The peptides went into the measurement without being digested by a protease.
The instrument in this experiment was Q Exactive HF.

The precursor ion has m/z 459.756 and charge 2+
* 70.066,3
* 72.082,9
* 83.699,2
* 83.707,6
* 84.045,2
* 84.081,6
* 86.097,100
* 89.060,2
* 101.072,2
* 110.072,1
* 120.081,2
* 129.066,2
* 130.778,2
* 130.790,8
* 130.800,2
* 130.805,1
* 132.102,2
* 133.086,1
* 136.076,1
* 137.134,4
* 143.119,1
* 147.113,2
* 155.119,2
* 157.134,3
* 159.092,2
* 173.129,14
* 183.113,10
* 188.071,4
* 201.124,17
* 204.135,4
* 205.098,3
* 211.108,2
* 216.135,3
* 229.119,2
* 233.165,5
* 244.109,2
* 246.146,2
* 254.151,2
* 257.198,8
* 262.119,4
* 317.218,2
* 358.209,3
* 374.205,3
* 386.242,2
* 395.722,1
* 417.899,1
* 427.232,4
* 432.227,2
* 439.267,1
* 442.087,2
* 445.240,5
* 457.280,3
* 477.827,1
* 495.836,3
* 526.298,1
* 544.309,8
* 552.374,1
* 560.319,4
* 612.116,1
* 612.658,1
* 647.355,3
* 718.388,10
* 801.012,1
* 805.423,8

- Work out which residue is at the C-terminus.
  W, that is, tryptophan.

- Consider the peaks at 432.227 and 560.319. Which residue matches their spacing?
  The difference is 128.092, which corresponds to lysine (K), residue mass 128.095.

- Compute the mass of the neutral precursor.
  A neutral mass of 917.497 Da follows from (m/z − 1.00728) × 2.

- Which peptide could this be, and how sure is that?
  ISASKAVGW
Confidence in the match: 0.99

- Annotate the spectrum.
  86.097 -> L/I immonium; 201.124 -> b2+; 173.129 -> a2+; 718.388 -> y7+; 183.113 -> b2-H2O+; 72.082 -> V immonium; 805.423 -> y8+; 84.081 -> K-NH3 immonium; 262.119 -> y2+; 560.319 -> y5+; 358.209 -> internal-ASKA; 216.135 -> internal-SK; 205.098 -> y1+; 647.355 -> y6+; 374.205 -> internal-SASK; 254.151 -> b3-H2O+; 159.092 -> W immonium; 386.242 -> internal-SKAV; 244.109 -> y2-H2O+; 432.227 -> y4+